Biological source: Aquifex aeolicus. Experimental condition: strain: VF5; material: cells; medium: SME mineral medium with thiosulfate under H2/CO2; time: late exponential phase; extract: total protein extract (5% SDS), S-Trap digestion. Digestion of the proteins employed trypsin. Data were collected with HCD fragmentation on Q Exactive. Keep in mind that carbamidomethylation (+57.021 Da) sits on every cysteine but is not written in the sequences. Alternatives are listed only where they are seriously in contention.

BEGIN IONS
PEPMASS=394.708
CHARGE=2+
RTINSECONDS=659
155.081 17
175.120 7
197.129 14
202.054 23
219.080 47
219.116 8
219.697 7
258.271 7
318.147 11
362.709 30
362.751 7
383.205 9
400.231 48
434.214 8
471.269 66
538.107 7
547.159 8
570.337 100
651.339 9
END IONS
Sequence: AM(ox)VAPQR, 0.98
PTMs: oxidation on M2
Chemical formula: C32H57N11O10S
Monoisotopic mass: 787.4011 Da
Matched intensity: 77%
Cleavages seen: 4 of 6
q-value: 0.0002
From protein: Phosphoglycerate kinase (pgk, O66519)
Taxon: Aquifex aeolicus
Measured neutral mass: 787.401 Da
Residues whose order the peaks leave open: A1-M2, P5-Q6
Fragment assignments: 155.08 (b2-64) | 175.12 (y1) | 219.08 (b2) | 318.15 (b3) | 362.71 (precursor-64^2) | 383.21 (y3-17) | 400.23 (y3) | 471.27 (y4) | 570.34 (y5)